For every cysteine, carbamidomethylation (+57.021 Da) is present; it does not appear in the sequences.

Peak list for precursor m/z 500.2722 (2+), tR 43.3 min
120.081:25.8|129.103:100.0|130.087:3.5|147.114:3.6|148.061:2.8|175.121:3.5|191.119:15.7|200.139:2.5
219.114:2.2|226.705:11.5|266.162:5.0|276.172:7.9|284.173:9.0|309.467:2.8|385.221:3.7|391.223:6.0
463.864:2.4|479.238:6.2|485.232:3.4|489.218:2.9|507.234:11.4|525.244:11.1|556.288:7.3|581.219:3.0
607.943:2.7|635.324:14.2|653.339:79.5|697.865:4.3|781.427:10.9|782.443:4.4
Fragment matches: 147.114 y1, 284.173 y2, 385.221 y3, 556.288 y5, 653.339 y6, 391.223 y7(2+), 219.114 b2, 129.103 y1-H2O, 130.087 y1-NH3, 266.162 y2-H2O, 635.324 y6-H2O, 191.119 a2, 276.172 FK internal, 507.234 PGNTH internal, 120.081 Imm-F
Peptide: AFKPGNTHK (confidence 99%)
Monoisotopic mass: 998.5298 Da | Explained intensity: 80% | Cleavages seen: 6 of 8 | Source protein: Protein RRP5 homolog (PDCD11, Q14690) | Position in protein: 410-418 | Taxon: Homo sapiens | Precursor neutral mass: 998.530 Da | Peptide ends: one end was not made by the enzyme

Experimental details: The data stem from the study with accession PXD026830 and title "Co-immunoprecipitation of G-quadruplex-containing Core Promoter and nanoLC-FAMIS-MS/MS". Sample species: Homo sapiens. Protein digestion was performed with trypsin. Fragmentation: HCD; instrument: Orbitrap Exploris 480.